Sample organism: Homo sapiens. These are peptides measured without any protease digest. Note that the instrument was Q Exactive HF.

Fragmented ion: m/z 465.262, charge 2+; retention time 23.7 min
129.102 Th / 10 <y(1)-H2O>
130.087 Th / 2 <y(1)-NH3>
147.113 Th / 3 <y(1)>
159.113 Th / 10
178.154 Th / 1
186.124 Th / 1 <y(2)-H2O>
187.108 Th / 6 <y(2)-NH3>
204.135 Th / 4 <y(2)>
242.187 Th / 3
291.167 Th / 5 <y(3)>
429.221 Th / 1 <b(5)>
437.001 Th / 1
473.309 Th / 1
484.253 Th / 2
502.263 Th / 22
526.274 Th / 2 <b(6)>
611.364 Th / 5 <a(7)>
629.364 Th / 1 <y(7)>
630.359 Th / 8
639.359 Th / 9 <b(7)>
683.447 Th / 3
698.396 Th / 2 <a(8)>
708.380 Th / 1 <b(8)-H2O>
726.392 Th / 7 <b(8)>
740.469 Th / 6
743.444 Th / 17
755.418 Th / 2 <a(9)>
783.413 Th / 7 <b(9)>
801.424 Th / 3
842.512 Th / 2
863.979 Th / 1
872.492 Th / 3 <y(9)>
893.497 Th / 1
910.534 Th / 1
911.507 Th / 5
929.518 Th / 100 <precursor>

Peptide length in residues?
Number of residues: 10.

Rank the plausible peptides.
GSRAGPLSGK
Confidence: confident

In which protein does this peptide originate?
Probable ATP-dependent RNA helicase DDX5 (DDX5, P17844), residues 23 to 32.

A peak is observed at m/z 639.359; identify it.
The peak at m/z 639.359 comes from b(7), that is, the first 7 residues (GSRAGPL), charge 1+.

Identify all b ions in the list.
b5, b6, b7, b8 and b9.

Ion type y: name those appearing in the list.
y1, y2, y3, y7 and y9.